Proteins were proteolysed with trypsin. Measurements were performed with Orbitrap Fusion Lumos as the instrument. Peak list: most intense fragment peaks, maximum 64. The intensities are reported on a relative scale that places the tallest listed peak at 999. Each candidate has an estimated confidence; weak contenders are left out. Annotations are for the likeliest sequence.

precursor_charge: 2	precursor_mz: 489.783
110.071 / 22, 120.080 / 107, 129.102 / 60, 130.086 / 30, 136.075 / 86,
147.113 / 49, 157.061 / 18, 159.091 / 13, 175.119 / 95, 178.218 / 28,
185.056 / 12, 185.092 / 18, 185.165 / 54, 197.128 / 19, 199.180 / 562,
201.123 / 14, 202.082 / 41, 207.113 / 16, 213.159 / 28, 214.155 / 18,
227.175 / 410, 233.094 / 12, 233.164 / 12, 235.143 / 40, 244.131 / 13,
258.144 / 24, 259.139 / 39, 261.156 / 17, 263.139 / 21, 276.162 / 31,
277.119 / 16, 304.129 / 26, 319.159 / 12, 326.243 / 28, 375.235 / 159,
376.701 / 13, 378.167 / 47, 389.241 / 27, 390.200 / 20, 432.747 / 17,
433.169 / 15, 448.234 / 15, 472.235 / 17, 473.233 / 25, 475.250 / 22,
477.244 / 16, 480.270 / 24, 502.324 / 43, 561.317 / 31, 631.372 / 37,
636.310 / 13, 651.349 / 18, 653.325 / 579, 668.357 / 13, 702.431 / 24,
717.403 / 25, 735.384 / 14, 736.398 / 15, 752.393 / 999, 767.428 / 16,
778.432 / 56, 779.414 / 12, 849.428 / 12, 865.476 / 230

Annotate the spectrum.
y1 175.119, y3 375.235, y5 653.325, y6 752.393, y6²⁺ 376.701, y7 865.476, b2 227.175, b3 326.243, y2-NH3 259.139, y4-NH3 473.233, a2 199.180, internal LV-CO 185.165, internal VT 201.123, internal LV 213.159, internal VY-CO 235.143, internal VY 263.139, internal VYD 378.167, immonium Y 136.075

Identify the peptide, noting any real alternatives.
ILVYDVTR
Confidence: 99%
Could also be: none close